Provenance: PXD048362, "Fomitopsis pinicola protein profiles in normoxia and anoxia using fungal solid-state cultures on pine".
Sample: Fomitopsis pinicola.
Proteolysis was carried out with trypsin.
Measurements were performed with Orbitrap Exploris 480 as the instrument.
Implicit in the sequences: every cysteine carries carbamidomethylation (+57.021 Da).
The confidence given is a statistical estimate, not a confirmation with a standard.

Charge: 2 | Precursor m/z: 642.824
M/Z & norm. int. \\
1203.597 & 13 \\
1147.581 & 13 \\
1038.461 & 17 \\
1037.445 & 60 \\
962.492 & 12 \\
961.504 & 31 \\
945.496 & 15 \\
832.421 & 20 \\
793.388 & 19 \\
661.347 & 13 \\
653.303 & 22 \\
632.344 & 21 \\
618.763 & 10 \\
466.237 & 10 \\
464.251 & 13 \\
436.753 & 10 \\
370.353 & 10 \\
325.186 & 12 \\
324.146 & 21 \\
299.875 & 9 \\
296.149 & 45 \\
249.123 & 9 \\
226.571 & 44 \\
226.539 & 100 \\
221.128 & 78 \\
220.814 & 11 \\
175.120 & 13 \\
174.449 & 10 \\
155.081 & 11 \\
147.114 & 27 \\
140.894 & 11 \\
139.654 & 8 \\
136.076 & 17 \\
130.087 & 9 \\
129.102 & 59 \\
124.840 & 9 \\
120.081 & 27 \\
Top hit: HWSIEPASVMK
Reliability: near certain, 99%
Runners-up: n/a
Modifications: none | Molecular formula: C58H89N15O16S | Calculated monoisotopic mass: 1283.6332 Da
Peak identities: 129.102 y1-H2O | 130.087 y1-NH3 | 147.114 y1 | 296.149 a2 | 324.146 b2 | 464.251 y4 | 632.344 y6 | 653.303 b5 | 961.504 y9 | 1147.581 y10